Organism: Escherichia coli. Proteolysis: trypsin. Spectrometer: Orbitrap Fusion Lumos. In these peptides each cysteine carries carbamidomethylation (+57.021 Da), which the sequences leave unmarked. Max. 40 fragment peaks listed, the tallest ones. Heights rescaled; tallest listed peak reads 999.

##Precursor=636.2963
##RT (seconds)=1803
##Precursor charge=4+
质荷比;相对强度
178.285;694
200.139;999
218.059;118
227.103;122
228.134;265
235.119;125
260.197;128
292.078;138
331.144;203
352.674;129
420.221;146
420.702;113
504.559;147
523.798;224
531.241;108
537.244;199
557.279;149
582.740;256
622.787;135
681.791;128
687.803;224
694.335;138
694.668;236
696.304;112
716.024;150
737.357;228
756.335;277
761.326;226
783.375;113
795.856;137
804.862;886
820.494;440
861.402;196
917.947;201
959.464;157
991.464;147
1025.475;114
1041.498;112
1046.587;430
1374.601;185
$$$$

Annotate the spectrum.
420.22 y4 | 557.28 y5 +H | 783.38 y7 +PE | 420.70 y8 2+ +G | 1025.48 y10 +GQ | 1374.60 y13 +GYE | 687.80 y13 2+ | 756.34 y14 2+ +H | 504.56 y14 3+ | 804.86 y15 2+ +P | 861.40 y16 2+ +L | 917.95 y17 2+ +L | 991.46 y18 2+ +M[Oxidation] | 694.34 y19 3+ +V | 292.08 b2 +MC | 795.86 y15-H2O 2+ | 959.46 y18-CH4SO 2+ | 331.14 internal-CGL | 694.67 y19 3+ isotope

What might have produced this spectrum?
MCGLVM[Oxidation]LLPHGYEGQGPEHSSAR (secure, 99%)

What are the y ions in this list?
y4, y5, y7, y8, y10, y13, y14, y15, y16, y17, y18 and y19.

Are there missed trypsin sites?
No site was missed.